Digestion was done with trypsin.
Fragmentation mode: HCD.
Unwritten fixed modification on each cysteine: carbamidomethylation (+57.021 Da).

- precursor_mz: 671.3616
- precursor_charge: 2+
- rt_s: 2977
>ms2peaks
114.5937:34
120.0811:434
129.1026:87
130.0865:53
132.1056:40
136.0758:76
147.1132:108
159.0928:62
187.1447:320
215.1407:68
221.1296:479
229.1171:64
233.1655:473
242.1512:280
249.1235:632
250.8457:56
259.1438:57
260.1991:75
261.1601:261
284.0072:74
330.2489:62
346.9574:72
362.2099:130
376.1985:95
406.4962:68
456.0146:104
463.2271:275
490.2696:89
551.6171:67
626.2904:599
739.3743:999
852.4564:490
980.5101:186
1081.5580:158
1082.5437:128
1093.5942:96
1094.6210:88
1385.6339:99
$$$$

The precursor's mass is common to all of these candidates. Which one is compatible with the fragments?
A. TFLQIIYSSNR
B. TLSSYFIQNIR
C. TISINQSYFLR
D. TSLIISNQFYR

Answer: A
Looking at matched b and y ions, we get 10 for A, 1 for B, 1 for C and 0 for D.

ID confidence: almost certain
Annotation: 376.1985 y3, 463.2271 y4, 626.2904 y5, 739.3743 y6, 852.4564 y7, 980.5101 y8, 1093.5942 y9, 249.1235 b2, 362.2099 b3, 490.2696 b4, 221.1296 a2, 233.1655 int. FL-CO, 242.1512 int. LQ, 261.1601 int. FL, 120.0811 F immonium, 136.0758 Y immonium